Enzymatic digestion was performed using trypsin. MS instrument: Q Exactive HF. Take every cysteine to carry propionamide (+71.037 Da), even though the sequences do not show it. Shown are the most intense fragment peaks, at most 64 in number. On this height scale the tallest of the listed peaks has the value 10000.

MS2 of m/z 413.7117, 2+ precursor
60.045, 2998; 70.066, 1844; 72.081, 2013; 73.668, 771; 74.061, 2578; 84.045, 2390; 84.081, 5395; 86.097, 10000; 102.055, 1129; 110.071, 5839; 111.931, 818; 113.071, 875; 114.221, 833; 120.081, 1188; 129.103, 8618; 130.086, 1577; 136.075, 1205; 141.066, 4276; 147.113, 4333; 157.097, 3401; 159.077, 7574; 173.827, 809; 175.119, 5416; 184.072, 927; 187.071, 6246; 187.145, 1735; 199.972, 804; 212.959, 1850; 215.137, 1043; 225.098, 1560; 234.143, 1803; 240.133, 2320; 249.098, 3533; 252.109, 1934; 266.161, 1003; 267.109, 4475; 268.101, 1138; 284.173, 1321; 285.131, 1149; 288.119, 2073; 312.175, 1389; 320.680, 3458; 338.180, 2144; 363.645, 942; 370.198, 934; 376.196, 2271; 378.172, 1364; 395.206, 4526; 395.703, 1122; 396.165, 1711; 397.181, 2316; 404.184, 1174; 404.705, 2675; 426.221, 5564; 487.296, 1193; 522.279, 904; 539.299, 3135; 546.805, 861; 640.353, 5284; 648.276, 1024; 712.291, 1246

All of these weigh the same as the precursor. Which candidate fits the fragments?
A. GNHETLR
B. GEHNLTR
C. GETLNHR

C. Matched b and y ions stand at 1 for A, 4 for B and 8 for C.

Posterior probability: 95%
Identified fragments: 74.061 (imm T) | 84.045 (imm E-H2O) | 86.097 (imm L/I) | 102.055 (imm E) | 110.071 (imm H) | 159.077 (a2) | 175.119 (y1) | 187.071 (b2) | 288.119 (b3) | 312.175 (y2) | 320.680 (y5^2) | 376.196 (y6-H2O^2) | 404.705 (p-H2O^2) | 426.221 (y3) | 522.279 (y4-NH3) | 539.299 (y4) | 640.353 (y5)